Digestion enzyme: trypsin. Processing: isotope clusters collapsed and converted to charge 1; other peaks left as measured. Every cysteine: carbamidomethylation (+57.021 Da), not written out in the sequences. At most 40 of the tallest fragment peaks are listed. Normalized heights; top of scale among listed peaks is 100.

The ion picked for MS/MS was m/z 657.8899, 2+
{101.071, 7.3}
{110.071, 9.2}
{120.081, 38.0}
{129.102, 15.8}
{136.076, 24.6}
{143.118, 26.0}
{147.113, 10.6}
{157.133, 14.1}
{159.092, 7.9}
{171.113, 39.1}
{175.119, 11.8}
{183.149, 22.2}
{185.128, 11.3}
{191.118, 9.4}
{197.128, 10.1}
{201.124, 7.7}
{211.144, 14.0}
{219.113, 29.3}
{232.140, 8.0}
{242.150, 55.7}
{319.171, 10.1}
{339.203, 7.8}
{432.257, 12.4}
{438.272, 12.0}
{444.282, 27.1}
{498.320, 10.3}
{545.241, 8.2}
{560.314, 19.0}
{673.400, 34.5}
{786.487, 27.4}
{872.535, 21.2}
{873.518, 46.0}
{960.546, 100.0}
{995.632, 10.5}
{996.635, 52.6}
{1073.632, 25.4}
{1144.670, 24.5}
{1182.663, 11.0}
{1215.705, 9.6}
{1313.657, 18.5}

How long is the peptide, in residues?
Residue count: 13.

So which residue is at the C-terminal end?
The residue is arginine (R).

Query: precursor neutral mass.
It is 1313.765 Da, since (m/z − 1.00728) × 2 gives that value.

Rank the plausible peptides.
{"VAALSSLLQLSGR": 0.99}

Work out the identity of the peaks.
960.546 [y9] | 242.150 [b3] | 873.518 [y8] | 171.113 [b2] | 673.400 [y6] | 786.487 [y7] | 143.118 [a2] | 1073.632 [y10] | 1144.670 [y11] | 560.314 [y5] | 157.133 [int AL-CO] | 432.257 [y4] | 175.119 [y1] | 185.128 [int AL] | 319.171 [y3] | 1215.705 [y12] | 232.140 [y2] | 201.124 [int LS] | 101.071 [Imm-Q]